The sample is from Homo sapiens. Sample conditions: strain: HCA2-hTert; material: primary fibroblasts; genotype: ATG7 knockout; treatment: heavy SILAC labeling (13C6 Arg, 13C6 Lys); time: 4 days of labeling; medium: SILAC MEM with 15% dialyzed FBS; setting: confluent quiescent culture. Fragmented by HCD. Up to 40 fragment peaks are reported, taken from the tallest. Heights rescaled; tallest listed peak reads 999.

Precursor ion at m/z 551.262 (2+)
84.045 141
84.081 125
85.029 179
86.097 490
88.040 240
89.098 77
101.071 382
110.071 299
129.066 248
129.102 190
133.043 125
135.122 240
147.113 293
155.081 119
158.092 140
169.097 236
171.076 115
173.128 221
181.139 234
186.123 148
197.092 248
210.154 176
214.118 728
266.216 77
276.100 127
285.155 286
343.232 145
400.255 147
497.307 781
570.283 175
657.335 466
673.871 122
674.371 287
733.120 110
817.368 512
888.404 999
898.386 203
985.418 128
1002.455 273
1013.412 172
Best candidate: VNAC[Carbamidomethyl]C[Carbamidomethyl]PGPVK
ID confidence: 99%
Calculated monoisotopic mass: 1100.5107 Da
Intensity explained: 55%
Bond coverage: 8 of 9
Protein: Carbonyl reductase [NADPH] 3 (CBR3, O75828)
Residues: 223-232
Organism: Homo sapiens
Order taken from the database: P8-V9
Explained peaks:
84.045 141 unassigned
84.081 125 Imm-K-NH3
85.029 179 unassigned
86.097 490 unassigned
88.040 240 unassigned
89.098 77 unassigned
101.071 382 unassigned
110.071 299 unassigned
129.066 248 unassigned
129.102 190 y1-H2O
133.043 125 Imm-C(cam)
135.122 240 unassigned
147.113 293 y1
155.081 119 PG internal
158.092 140 unassigned
169.097 236 unassigned
171.076 115 unassigned
173.128 221 unassigned
181.139 234 unassigned
186.123 148 a2
197.092 248 b2-NH3
210.154 176 unassigned
214.118 728 b2
266.216 77 unassigned
276.100 127 unassigned
285.155 286 b3
343.232 145 y3
400.255 147 y4
497.307 781 y5
570.283 175 unassigned
657.335 466 y6
673.871 122 unassigned
674.371 287 unassigned
733.120 110 unassigned
817.368 512 y7
888.404 999 y8
898.386 203 unassigned
985.418 128 y9-NH3
1002.455 273 y9
1013.412 172 unassigned